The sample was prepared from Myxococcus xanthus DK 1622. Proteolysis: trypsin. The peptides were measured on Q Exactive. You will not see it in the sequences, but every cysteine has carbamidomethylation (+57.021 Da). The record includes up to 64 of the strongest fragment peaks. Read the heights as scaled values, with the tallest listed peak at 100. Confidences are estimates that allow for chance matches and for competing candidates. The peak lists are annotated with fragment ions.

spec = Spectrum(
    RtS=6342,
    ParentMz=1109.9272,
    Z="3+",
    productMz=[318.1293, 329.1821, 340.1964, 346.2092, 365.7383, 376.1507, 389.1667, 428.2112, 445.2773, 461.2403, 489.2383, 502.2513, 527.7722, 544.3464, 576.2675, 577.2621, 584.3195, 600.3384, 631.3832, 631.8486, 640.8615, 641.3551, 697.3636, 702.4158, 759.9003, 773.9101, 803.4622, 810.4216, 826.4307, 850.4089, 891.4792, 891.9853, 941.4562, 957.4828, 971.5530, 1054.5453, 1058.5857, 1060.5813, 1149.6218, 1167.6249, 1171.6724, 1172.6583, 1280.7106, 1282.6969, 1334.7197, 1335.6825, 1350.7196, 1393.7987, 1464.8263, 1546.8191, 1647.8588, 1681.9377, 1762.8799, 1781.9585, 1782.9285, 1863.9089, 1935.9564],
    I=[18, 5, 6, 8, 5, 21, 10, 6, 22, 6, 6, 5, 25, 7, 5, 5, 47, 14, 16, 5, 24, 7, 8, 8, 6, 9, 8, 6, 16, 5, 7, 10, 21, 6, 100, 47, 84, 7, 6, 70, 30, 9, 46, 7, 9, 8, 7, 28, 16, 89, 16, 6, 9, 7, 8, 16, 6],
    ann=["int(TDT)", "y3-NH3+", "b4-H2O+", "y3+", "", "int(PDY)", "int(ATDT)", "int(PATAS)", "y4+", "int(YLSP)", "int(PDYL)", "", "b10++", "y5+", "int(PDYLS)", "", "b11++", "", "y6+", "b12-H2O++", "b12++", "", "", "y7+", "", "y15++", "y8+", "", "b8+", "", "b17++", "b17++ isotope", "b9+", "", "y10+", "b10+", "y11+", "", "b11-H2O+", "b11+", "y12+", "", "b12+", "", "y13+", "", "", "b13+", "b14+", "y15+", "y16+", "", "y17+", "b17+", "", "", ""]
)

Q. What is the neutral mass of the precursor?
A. It comes to 3326.760 Da, via (m/z − 1.00728) × 3.

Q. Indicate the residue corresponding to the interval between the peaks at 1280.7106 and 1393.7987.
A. Between the peaks lies a gap of 113.0881, matching leucine or isoleucine (L/I), for which the residue mass is 113.0841.

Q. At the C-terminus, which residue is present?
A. Lysine (K).

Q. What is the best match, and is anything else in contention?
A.
  AGTKPEELDLIIIATDTPDYLSPATASVVQAK, probability 0.99

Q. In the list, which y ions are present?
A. y3, y4, y5, y6, y7, y8, y10, y11, y12, y13, y15, y16 and y17.

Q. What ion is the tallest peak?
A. For m/z 971.5530, the assignment is y10+: the last 10 residues (PATASVVQAK), charge 1+.

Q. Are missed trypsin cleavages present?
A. Missed cleavages: none.

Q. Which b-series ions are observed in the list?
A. b8, b9, b10, b11, b12, b13, b14 and b17.